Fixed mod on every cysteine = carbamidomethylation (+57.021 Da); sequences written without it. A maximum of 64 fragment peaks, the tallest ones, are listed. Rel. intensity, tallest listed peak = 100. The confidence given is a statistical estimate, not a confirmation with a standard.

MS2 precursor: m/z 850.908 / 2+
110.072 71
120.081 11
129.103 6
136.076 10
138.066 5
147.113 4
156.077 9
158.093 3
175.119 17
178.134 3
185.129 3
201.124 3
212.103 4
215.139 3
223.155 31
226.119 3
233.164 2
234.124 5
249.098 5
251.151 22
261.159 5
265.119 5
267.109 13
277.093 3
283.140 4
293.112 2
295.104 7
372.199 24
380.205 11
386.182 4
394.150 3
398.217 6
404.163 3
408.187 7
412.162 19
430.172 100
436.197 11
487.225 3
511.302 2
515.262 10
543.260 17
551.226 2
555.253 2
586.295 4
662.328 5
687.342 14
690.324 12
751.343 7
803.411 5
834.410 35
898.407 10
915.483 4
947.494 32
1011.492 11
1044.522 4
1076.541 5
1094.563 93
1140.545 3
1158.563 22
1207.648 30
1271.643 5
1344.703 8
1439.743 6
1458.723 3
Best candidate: YEHIFLFTVDNM[Oxidation]R
How sure: confident, 99%
Alternatives: n/a
Mods: oxidation on M12
Intensity explained: 86%
Cleavages seen: 9 of 12
Peak identities:
110.072 71 imm H
120.081 11 imm F
129.103 6 ?
136.076 10 imm Y
138.066 5 ?
147.113 4 ?
156.077 9 ?
158.093 3 y1-17
175.119 17 y1
178.134 3 ?
185.129 3 ?
201.124 3 internal TV
212.103 4 ?
215.139 3 ?
223.155 31 internal HI-28
226.119 3 ?
233.164 2 internal IF-28
234.124 5 ?
249.098 5 internal EH-18
251.151 22 internal HI
261.159 5 internal IF
265.119 5 a2
267.109 13 internal EH
277.093 3 ?
283.140 4 ?
293.112 2 b2
295.104 7 ?
372.199 24 y3-64
380.205 11 ?
386.182 4 ?
394.150 3 ?
398.217 6 internal HIF
404.163 3 ?
408.187 7 ?
412.162 19 b3-18
430.172 100 b3
436.197 11 y3
487.225 3 y4-64
511.302 2 internal HIFL
515.262 10 a4
543.260 17 b4
551.226 2 y4
555.253 2 ?
586.295 4 y5-64
662.328 5 a5
687.342 14 y6-64
690.324 12 b5
751.343 7 y6
803.411 5 b6
834.410 35 y7-64
898.407 10 y7
915.483 4 ?
947.494 32 y8-64
1011.492 11 y8
1044.522 4 ?
1076.541 5 ?
1094.563 93 y9-64
1140.545 3 y9-18
1158.563 22 y9
1207.648 30 y10-64
1271.643 5 y10
1344.703 8 y11-64
1439.743 6 ?
1458.723 3 ?

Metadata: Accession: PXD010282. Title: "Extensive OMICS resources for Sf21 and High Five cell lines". Species in the dataset: Spodoptera frugiperda and Trichoplusia ni. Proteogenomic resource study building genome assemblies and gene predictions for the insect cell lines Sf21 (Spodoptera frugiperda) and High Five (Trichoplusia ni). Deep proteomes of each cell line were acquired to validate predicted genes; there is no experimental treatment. The sample: strain: Sf21; material: cells; extract: tryptic peptides, high pH reversed-phase prefractionated; method: MaxQuant Andromeda peak list, HCD FTMS. Cleaved with trypsin. Fragment m/z values are singly charged equivalents where a charge could be assigned, and as recorded otherwise.